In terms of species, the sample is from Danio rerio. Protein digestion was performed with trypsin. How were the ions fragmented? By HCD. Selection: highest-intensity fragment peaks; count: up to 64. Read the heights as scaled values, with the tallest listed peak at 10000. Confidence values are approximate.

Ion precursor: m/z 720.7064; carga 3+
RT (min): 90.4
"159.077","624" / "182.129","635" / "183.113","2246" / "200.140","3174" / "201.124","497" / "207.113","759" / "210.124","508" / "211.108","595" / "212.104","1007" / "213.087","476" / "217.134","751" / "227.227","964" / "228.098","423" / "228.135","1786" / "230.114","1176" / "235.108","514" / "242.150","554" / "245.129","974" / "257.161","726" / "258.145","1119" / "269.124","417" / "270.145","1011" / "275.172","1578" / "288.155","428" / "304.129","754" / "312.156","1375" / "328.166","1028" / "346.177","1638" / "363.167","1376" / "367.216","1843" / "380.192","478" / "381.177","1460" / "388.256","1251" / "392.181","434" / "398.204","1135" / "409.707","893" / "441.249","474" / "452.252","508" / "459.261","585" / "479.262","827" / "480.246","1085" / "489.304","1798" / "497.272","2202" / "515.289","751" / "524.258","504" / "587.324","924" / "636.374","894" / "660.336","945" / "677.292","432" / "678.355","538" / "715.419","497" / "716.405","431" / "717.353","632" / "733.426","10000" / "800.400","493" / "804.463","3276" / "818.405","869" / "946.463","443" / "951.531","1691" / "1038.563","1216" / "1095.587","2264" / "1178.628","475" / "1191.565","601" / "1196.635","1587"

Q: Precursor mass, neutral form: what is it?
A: From (m/z − 1.00728) × 3 we get 2159.097 Da.

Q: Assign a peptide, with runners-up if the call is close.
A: QVTSVYGTQTGSFAPFTLQK
P(correct): 99%

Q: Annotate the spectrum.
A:
- y2, 275.172
- y3, 388.256
- y4, 489.304
- y5, 636.374
- y6, 733.426
- y6++, 367.216
- y7, 804.463
- y8, 951.531
- y9, 1038.563
- y10, 1095.587
- y11, 1196.635
- b2, 228.135
- y2-H2O, 257.161
- y2-NH3, 258.145
- y6-H2O, 715.419
- y6-NH3, 716.405
- y11-H2O, 1178.628
- b2-H2O, 210.124
- b2-NH3, 211.108
- b3-NH3, 312.156
- b4-H2O, 398.204
- b5-H2O, 497.272
- b6-H2O, 660.336
- b7-H2O, 717.353
- b8-H2O, 818.405
- b9-H2O, 946.463
- b12-H2O, 1191.565
- a2, 200.140
- int. GT, 159.077
- int. VT-H2O, 183.113
- int. VT, 201.124
- int. SF-CO, 207.113
- int. TQ-H2O, 212.104
- int. PF-CO, 217.134
- int. TQ, 230.114
- int. SF, 235.108
- int. LQ, 242.150
- int. PF, 245.129
- int. VTS-H2O, 270.145
- int. VTS, 288.155
- int. PFT-H2O, 328.166
- int. PFT, 346.177
- int. GSFA, 363.167
- int. PFTL, 459.261
- int. PFTLQ, 587.324